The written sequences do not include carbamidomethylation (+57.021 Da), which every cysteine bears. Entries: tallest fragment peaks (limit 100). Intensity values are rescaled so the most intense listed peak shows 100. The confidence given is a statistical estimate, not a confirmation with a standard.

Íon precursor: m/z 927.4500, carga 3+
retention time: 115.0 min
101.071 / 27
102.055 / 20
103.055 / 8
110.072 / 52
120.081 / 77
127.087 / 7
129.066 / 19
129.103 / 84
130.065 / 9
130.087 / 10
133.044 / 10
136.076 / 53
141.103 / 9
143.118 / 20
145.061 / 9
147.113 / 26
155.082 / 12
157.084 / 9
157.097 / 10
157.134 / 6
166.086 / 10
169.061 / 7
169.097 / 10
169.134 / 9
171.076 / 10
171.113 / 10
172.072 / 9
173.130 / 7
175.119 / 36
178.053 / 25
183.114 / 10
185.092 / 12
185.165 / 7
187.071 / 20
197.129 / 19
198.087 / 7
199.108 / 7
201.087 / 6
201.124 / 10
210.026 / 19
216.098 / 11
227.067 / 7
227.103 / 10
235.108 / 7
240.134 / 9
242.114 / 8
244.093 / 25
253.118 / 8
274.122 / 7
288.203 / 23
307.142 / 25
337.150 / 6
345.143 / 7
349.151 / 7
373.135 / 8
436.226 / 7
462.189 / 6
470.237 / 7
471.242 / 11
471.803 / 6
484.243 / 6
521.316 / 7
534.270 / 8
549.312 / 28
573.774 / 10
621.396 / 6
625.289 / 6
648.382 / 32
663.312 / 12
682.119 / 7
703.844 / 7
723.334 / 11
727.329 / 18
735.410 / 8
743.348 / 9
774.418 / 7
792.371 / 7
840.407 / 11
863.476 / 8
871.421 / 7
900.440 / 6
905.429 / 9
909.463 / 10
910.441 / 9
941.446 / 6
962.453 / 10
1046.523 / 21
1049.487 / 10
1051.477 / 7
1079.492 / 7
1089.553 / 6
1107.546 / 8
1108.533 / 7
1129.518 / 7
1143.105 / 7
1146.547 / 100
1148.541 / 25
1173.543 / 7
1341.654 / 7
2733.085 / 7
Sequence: GLQHLVSGAEDQNGGAVPSGLEENLCK as its M+1 isotope (prob. 90%)
Modifications: only the fixed ones
Share of listed intensity explained: 44%
Cleavages seen: 17 of 26
From protein: E3 ubiquitin-protein ligase rififylin (RFFL, Q8WZ73)
Fragment annotation: Q immonium = 101.071 | E immonium = 102.055 | H immonium = 110.072 | y1-H2O = 129.103 | y1-NH3 = 130.087 | C(cam) immonium = 133.044 | a2 = 143.118 | y1 = 147.113 | b2 = 171.113 | internal SGA-H2O = 198.087 | internal SGA = 216.098 | internal PSG = 242.114 | y2 = 307.142 | internal SGAE = 345.143 | internal EDQ = 373.135 | b4 = 436.226 | a5 = 521.316 | y4 = 534.270 | b5 = 549.312 | y10(2+) = 573.774 | b6 = 648.382 | y5 = 663.312 | b14(2+) = 703.844 | b15-H2O(2+) = 723.334 | b7 = 735.410 | b8-H2O = 774.418 | y6 = 792.371 | b9 = 863.476 | b19-H2O(2+) = 900.440 | y7 = 905.429 | y8 = 962.453 | y9 = 1049.487 | b11-H2O = 1089.553 | b11 = 1107.546 | y10-NH3 = 1129.518 | y10 = 1146.547

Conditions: The material is from Homo sapiens. Experimental condition: material: peripheral blood mononuclear cells; treatment: inflammatory stimulation; extract: cytoplasmic protein fraction; method: Q Exactive, shotgun LC-MS/MS. Protease: trypsin. Spectra were acquired by HCD fragmentation.